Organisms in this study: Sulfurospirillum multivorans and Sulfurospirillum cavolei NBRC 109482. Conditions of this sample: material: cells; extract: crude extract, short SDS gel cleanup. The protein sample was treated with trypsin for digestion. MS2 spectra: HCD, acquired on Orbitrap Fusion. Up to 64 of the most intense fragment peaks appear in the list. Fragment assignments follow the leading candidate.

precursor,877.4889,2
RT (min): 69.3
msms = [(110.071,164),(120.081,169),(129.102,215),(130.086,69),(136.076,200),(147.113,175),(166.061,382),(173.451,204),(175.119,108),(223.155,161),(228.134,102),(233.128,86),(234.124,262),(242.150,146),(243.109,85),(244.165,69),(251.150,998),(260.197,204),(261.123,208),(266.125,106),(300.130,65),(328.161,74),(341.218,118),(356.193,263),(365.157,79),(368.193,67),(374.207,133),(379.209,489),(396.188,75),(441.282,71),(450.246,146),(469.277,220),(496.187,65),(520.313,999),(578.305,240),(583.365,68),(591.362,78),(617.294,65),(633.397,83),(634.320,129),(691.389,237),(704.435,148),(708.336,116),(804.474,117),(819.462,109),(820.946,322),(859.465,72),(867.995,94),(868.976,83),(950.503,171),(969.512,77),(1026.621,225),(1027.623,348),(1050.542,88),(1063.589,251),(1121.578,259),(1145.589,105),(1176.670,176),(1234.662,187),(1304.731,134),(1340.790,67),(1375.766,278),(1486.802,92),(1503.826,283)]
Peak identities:
- 147.11: y1
- 260.20: y2
- 520.31: y4
- 633.40: y5
- 704.44: y6
- 819.46: y7
- 950.50: y8
- 1063.59: y9
- 1176.67: y10
- 1304.73: y11
- 1375.77: y12
- 1503.83: y13
- 820.95: y14^2+
- 251.15: b2
- 379.21: b3
- 450.25: b4
- 578.31: b5
- 691.39: b6
- 804.47: b7
- 1050.54: b9
- 1121.58: b10
- 1234.66: b11
- 129.10: y1-18
- 130.09: y1-17
- 1486.80: y13-17
- 223.16: a2
- 868.98: precursor-17^2+
- 233.13: PY-28 internal
- 242.15: QI internal
- 261.12: PY internal
- 266.13: HQ internal
- 328.16: QAQ internal
- 374.21: LPY internal
- 110.07: H immonium
- 136.08: Y immonium
Matches:
- IHQAQILMDALPYIK (99%)
Error: +2.0 ppm; Explained intensity: 67%; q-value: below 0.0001; Order not shown by the fragments: P12-Y13